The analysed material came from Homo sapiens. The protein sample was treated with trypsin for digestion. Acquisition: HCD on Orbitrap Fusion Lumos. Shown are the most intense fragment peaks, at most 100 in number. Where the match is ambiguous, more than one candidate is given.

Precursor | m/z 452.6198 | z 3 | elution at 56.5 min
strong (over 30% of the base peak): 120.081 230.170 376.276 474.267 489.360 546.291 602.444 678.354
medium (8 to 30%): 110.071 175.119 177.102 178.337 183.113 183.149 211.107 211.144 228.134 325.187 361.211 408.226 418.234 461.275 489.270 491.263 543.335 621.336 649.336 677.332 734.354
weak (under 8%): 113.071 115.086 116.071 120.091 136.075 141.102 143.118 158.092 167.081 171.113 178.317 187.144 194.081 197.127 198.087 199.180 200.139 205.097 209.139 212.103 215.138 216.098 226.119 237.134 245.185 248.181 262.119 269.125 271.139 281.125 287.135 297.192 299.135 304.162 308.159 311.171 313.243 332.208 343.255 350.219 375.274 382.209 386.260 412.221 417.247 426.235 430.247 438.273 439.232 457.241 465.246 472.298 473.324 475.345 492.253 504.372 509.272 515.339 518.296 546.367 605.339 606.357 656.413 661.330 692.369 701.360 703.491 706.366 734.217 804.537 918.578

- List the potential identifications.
  LNPINTTLLK[+229.1629] (firm)

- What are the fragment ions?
  y1 +K[+229.1629] at 376.276, y2 +L at 489.360, y2^2+ at 245.185, y3 +L at 602.444, y4 +T at 703.491, y5 +T at 804.537, y6 +N at 918.578, b2 +LN at 228.134, b3 +P at 325.187, b4 +I at 438.273, b2-NH3 at 211.107, b3-NH3 at 308.159, a2 at 200.139, a3 at 297.192, int(PINT) at 426.235, int(NPIN) at 439.232, whole tag at 230.170

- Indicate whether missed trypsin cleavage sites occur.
  Zero missed sites.